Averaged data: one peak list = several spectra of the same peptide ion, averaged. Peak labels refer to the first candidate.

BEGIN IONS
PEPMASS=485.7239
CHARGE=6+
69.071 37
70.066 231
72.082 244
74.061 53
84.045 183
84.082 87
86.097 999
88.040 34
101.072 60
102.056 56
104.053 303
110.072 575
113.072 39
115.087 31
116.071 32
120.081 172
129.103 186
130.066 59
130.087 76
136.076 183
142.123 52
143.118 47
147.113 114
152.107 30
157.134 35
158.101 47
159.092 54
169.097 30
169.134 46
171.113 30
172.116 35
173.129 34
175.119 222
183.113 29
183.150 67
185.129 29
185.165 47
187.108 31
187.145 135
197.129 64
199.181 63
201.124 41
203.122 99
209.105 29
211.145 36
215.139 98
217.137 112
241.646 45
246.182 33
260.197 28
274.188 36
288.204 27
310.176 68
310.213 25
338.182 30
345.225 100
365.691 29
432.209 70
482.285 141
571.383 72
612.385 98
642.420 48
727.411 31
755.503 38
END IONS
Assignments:
y1 +R 175.119
y2 +V 274.188
y3 +A 345.225
y4 +H 482.285
y4++ 241.646
y5++ +H 310.176
y7++ +DE 432.209
y6-H2O++ 365.691
a2 203.122
AV-CO internal 143.118
AV internal 171.113
PL-CO internal 183.150
HA internal 209.105
PL internal 211.145
immonium P 70.066
immonium V 72.082
immonium E-H2O 84.045
immonium L/I 86.097
immonium D 88.040
immonium Q 101.072
immonium E 102.056
immonium M 104.053
immonium H 110.072
immonium F 120.081
immonium Y 136.076
immonium W 159.092
Assignment: MVDFHGWMM(+15.99)PLHYGSQIDEHHAVR
Assignment confidence: low
Close rivals: MVDFHGWM(+15.99)MPLHYGSQIDEHHAVR (low); M(+15.99)VDFHGWMMPLHYGSQIDEHHAVR (very low)
Positional isomers that this scan does not fully resolve.

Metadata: Source species: Escherichia coli. Fragmentation | HCD.